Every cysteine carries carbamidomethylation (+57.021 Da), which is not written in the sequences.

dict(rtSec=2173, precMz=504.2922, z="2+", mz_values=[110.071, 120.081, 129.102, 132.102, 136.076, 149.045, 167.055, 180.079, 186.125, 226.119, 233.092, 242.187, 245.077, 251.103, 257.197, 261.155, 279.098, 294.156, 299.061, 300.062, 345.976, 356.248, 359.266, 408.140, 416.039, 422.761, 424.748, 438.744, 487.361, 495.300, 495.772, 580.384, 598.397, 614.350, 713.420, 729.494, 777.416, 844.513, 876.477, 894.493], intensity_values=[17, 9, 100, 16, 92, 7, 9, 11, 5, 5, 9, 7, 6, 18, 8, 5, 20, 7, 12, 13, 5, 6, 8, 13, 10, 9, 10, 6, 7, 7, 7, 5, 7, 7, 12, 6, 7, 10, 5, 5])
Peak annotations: 132.102 y1+, 136.076 Y immonium, 242.187 int LK, 245.077 int DE, 251.103 a2+, 257.197 int KK, 279.098 b2+, 359.266 y3+, 408.140 b3+, 422.761 y7++, 438.744 b7++, 487.361 y4+, 729.494 y6+, 777.416 b6+, 844.513 y7+, 876.477 b7+
Ranked matches:
1) YDELKKVI: 99%
PTMs: none
Chemical formula: C47H78N10O14
Monoisotopic mass: 1006.5699 Da
Error: -0.0 ppm
Explained intensity: 45%
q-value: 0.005
Species: Homo sapiens
Precursor neutral mass: 1006.570 Da
Order not shown by the fragments: none

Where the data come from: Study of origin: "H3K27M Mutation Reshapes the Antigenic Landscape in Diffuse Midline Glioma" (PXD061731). Taxonomy: Homo sapiens. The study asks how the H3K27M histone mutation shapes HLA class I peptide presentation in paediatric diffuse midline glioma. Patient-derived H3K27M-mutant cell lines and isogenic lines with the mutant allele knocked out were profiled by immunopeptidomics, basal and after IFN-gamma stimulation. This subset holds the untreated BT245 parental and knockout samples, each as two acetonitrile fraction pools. Sample conditions: strain: BT245; material: cells; genotype: H3K27M knockout (mutant H3F3A allele disrupted); health: diffuse midline glioma, H3K27-altered; treatment: untreated; medium: tumour stem medium; extract: HLA class I immunoprecipitation (W6/32). No digest: the peptides were measured without adding a protease. Mass spectrometer Orbitrap Exploris 480, fragmentation HCD.